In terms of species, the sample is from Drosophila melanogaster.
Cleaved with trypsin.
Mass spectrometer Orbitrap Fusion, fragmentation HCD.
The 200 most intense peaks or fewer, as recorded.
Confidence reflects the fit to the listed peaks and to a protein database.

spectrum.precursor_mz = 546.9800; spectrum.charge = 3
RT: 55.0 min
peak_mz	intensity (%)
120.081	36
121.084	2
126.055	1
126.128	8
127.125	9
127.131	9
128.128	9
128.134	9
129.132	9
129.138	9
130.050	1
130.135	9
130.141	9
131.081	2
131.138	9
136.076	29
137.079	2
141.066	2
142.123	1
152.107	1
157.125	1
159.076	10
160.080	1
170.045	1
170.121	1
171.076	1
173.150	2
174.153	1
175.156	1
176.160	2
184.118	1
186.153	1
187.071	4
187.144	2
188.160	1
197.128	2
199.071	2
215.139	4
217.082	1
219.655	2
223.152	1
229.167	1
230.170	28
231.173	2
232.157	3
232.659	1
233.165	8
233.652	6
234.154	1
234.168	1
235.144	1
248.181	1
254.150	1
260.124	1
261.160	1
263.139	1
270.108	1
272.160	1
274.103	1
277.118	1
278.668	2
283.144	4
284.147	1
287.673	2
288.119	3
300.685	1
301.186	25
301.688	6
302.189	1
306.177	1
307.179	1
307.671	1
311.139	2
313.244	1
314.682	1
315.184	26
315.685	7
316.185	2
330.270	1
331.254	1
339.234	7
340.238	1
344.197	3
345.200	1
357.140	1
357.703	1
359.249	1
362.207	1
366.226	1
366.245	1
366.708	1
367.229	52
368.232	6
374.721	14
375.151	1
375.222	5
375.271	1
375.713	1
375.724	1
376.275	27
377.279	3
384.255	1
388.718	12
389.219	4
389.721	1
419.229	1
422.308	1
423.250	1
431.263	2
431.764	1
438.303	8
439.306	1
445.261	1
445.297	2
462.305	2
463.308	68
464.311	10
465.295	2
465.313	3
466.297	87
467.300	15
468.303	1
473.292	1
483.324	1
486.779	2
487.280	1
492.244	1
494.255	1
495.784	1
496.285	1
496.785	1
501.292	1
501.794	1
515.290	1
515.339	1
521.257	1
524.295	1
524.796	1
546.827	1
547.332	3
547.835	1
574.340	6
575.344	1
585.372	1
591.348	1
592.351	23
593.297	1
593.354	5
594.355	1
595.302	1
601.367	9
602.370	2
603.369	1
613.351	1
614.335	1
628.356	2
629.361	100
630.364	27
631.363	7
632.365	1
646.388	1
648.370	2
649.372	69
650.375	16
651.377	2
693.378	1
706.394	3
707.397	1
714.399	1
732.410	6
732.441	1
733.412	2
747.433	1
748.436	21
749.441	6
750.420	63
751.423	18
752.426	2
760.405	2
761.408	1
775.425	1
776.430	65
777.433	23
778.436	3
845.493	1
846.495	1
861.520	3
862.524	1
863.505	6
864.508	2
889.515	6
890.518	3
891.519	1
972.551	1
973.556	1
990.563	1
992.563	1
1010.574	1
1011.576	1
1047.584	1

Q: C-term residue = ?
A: K (lysine).

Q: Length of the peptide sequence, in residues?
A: The peptide has 10 residues.

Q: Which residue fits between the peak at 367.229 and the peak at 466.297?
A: Peak-to-peak difference 99.068; matches valine (V), residue mass 99.068.

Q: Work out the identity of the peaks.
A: {"120.081": "imm F", "121.084": "imm F 13C", "126.128": "reporter", "127.125": "reporter", "127.131": "reporter", "128.128": "reporter", "128.134": "reporter", "129.132": "reporter", "129.138": "reporter", "130.135": "reporter", "130.141": "reporter", "131.081": "internal TG-CO", "131.138": "reporter", "136.076": "imm Y", "137.079": "imm Y 13C", "141.066": "internal TG-H2O", "159.076": "internal TG", "160.080": "internal TG 13C", "184.118": "b1++", "187.071": "internal GE", "187.144": "internal IT-CO", "197.128": "internal IT-H2O", "199.071": "internal ES-H2O", "215.139": "internal IT", "217.082": "internal ES", "223.152": "y2-H2O++", "230.170": "cleaved tag", "231.173": "cleaved tag 13C", "232.157": "y2++", "232.659": "y2++ 13C", "233.165": "internal FI-CO", "233.652": "b2++", "234.154": "b2++ 13C", "234.168": "internal FI-CO 13C", "235.144": "internal VY-CO", "254.150": "internal ITG-H2O", "261.160": "internal FI", "263.139": "internal VY", "270.108": "internal TGE-H2O", "272.160": "internal ITG", "274.103": "internal GES", "283.144": "internal YF-CO", "284.147": "internal YF-CO 13C", "287.673": "y3-H2O++", "288.119": "internal TGE", "306.177": "b3-H2O++", "311.139": "internal YF", "315.184": "b3++", "315.685": "b3++ 13C", "316.185": "b3++ 13C2", "339.234": "a1", "340.238": "a1 13C", "344.197": "internal FIT-H2O", "345.200": "internal FIT-H2O 13C", "359.249": "y1-NH3", "362.207": "internal FIT", "366.708": "y5-H2O++", "367.229": "b1", "368.232": "b1 13C", "375.151": "internal TGES", "375.713": "y5++", "376.275": "y1", "377.279": "y1 13C", "388.718": "b4++", "389.219": "b4++ 13C", "389.721": "b4++ 13C2", "419.229": "internal FITG", "423.250": "y6-H2O++", "438.303": "a2", "439.306": "a2 13C", "445.261": "b5++", "445.297": "y2-H2O", "463.308": "y2", "464.311": "y2 13C", "465.313": "y2 13C2", "466.297": "b2", "467.300": "b2 13C", "468.303": "b2 13C2", "486.779": "b6-H2O++", "487.280": "b6-H2O++ 13C", "495.784": "b6++", "496.285": "b6++ 13C", "496.785": "b6++ 13C2", "515.290": "b7-H2O++", "524.295": "b7++", "524.796": "b7++ 13C", "574.340": "y3-H2O", "575.344": "y3-H2O 13C", "592.351": "y3", "593.354": "y3 13C", "594.355": "y3 13C2", "601.367": "a3", "602.370": "a3 13C", "603.369": "a3 13C2", "629.361": "b3", "630.364": "b3 13C", "631.363": "y4-H2O", "632.365": "y4-H2O 13C", "649.372": "y4", "650.375": "y4 13C", "651.377": "y4 13C2", "732.410": "y5-H2O", "733.412": "y5-H2O 13C", "748.436": "a4", "749.441": "a4 13C", "750.420": "y5", "751.423": "y5 13C", "752.426": "y5 13C2", "776.430": "b4", "777.433": "b4 13C", "778.436": "b4 13C2", "845.493": "y6-H2O", "846.495": "y6-H2O 13C", "861.520": "a5", "862.524": "a5 13C", "863.505": "y6", "864.508": "y6 13C", "889.515": "b5", "890.518": "b5 13C", "891.519": "b5 13C2", "972.551": "b6-H2O", "973.556": "b6-H2O 13C", "990.563": "b6", "992.563": "y7-H2O", "1010.574": "y7", "1011.576": "y7 13C", "1047.584": "b7"}

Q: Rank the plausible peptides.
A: {"[TMT6plex]-HVYFITGESK[TMT6plex]": "99%"}

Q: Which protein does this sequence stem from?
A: Heat shock protein 83 (Hsp83, P02828), residues 475 to 484.